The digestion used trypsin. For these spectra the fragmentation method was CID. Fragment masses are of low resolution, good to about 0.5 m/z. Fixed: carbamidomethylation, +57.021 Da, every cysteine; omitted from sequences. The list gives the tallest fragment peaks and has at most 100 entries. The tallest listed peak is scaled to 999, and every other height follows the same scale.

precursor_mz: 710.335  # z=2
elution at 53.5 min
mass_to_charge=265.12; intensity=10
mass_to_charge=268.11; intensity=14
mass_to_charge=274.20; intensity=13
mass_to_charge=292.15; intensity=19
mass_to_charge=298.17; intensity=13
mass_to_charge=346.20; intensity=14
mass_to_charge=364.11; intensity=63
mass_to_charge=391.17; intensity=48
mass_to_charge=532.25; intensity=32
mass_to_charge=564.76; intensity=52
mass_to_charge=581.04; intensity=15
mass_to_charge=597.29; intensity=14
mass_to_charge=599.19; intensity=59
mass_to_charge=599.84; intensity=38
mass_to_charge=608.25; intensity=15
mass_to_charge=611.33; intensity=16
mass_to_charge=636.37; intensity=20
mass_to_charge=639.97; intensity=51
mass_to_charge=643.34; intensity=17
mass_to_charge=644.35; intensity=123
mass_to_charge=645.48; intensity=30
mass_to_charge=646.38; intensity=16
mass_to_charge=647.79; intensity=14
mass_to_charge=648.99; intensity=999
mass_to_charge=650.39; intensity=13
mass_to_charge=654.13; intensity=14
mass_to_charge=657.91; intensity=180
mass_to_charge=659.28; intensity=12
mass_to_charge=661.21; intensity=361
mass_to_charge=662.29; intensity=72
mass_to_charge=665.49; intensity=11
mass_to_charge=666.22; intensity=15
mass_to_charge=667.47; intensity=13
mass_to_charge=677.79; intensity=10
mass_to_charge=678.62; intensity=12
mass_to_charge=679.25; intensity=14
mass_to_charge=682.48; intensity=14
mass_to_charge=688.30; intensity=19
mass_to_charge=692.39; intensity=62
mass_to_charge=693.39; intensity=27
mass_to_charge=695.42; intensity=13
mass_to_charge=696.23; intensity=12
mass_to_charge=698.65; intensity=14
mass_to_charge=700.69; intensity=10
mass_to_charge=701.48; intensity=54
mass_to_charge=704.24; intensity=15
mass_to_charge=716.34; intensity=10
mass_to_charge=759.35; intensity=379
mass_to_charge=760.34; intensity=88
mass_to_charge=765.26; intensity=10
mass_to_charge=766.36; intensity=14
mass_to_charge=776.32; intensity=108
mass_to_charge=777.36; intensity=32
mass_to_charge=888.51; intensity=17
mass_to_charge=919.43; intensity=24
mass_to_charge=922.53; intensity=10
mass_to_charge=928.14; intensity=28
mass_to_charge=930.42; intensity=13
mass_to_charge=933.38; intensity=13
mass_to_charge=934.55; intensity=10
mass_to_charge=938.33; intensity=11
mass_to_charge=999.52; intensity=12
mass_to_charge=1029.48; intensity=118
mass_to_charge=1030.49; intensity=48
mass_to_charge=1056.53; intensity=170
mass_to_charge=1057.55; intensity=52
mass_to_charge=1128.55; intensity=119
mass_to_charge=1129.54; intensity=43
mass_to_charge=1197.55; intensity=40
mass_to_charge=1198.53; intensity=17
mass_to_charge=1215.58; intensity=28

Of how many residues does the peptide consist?
14 residues.

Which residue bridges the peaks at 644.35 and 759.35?
They sit 115.00 apart, and that matches aspartate (D) (residue mass 115.03).

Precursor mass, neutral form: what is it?
Neutral mass = 2 × (m/z − 1.00728) = 1418.655 Da.

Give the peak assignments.
| m/z | ion |
|---|---|
| 391.17 | y4 |
| 644.35 | y7 |
| 759.35 | y8 |
| 1056.53 | y11 |
| 364.11 | b3 |
| 532.25 | b5 |
| 661.21 | b6 |
| 776.32 | b7 |
| 1029.48 | b10 |
| 1128.55 | b11 |
| 1215.58 | b12 |
| 1197.55 | b12-H2O |
| 701.48 | precursor-H2O^2+ |
| 645.48 | y7 M+1 |
| 662.29 | b6 M+1 |
| 760.34 | y8 M+1 |
| 777.36 | b7 M+1 |
| 1030.49 | b10 M+1 |
| 1057.55 | y11 M+1 |
| 1129.54 | b11 M+1 |
| 1198.53 | b12-H2O M+1 |

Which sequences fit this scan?
EYAPAEDPGVVSVS, 99%

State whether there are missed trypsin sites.
None present.

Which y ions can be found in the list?
y4, y7, y8 and y11.

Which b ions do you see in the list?
b3, b5, b6, b7, b10, b11 and b12.